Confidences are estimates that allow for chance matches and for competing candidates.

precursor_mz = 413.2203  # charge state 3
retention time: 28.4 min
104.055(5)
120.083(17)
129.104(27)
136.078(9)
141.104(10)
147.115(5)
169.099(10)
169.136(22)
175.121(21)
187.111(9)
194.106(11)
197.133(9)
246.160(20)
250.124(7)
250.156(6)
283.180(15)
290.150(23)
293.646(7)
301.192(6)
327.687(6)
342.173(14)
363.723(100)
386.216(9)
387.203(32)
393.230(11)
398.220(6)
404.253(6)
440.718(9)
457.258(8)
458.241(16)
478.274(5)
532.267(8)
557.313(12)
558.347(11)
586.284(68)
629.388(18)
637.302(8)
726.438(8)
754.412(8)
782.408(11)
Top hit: GKDIM[Oxidation]AQIM[Oxidation]AK
Posterior probability: 60%
Lower-ranked matches: n/a
Neutral mass: 1236.639 Da
Peak annotations:
104.055  imm M
147.115  y(1)
169.099  b(2)-NH3
478.274  y(4)

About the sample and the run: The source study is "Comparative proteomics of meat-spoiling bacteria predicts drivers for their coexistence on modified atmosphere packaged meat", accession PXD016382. Experimental condition: material: bacterial cells; medium: meat simulation medium; time: exponential growth phase. Digestion protease: trypsin. How were the spectra acquired? On Q Exactive HF-X, using HCD.